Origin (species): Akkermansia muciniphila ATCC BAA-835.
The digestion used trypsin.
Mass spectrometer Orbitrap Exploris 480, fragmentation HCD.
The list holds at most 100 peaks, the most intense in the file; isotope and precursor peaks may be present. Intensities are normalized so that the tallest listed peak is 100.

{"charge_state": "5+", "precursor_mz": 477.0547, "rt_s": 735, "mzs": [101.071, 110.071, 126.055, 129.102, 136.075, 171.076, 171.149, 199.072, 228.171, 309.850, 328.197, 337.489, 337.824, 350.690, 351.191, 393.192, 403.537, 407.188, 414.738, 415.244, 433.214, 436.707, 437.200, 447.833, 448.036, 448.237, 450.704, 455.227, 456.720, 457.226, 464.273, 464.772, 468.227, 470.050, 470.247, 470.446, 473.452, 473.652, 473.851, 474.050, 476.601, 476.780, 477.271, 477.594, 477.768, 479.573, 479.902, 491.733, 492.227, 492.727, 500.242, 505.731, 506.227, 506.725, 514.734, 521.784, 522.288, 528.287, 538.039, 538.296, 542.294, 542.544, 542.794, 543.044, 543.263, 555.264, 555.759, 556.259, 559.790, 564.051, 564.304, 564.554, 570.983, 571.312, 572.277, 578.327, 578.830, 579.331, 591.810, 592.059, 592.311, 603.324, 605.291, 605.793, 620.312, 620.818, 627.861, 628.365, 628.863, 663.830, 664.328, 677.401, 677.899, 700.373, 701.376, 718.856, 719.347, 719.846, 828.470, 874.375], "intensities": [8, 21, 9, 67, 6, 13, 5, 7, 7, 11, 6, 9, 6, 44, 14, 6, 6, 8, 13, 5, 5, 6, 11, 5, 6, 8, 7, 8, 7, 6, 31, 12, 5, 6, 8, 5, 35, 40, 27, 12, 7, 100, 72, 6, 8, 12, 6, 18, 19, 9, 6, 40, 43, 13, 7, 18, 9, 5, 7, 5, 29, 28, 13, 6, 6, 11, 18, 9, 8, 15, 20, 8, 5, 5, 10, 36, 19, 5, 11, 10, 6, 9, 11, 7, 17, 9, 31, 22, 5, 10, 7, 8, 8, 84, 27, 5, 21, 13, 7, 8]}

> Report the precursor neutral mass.
Neutral mass = 5 × (m/z − 1.00728) = 2380.237 Da.

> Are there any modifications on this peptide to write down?
No, there is none to report.

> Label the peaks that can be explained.
603.324 -> y5, 700.373 -> y6, 350.690 -> y6++, 828.470 -> y7, 414.738 -> y7++, 464.273 -> y8++, 309.850 -> y8+++, 521.784 -> y9++, 578.327 -> y10++, 627.861 -> y11++, 677.401 -> y12++, 570.983 -> y15+++, 543.263 -> b6, 514.734 -> b10++, 129.102 -> y1-H2O, 199.072 -> b2-NH3, 468.227 -> b5-H2O, 874.375 -> b9-NH3, 437.200 -> b9-H2O++, 505.731 -> b10-H2O++, 506.227 -> b10-NH3++, 555.264 -> b11-H2O++, 555.759 -> b11-NH3++, 605.291 -> b12-NH3++, 718.856 -> b14-H2O++, 719.347 -> b14-NH3++, 101.071 -> a1, 473.452 -> p-H2O^5, 473.652 -> p-NH3^5, 228.171 -> int(VK), 110.071 -> imm H, 136.075 -> imm Y, 351.191 -> y6++ iso1, 415.244 -> y7++ iso1, 464.772 -> y8++ iso1, 473.851 -> p-NH3^5 iso1, 474.050 -> p-NH3^5 iso2, 506.725 -> b10-NH3++ iso1, 522.288 -> y9++ iso1, 556.259 -> b11-NH3++ iso1, 571.312 -> y15+++ iso1, 578.830 -> y10++ iso1, 579.331 -> y10++ iso2, 605.793 -> b12-NH3++ iso1, 628.365 -> y11++ iso1, 628.863 -> y11++ iso2, 677.899 -> y12++ iso1, 701.376 -> y6 iso1, 719.846 -> b14-NH3++ iso1

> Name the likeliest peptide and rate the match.
QSGGRGQYGHVVIDVKPNERGK, probability 99%

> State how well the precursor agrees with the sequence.
The theoretical value, m/z 477.0545, yields a relative error of +0.5 ppm.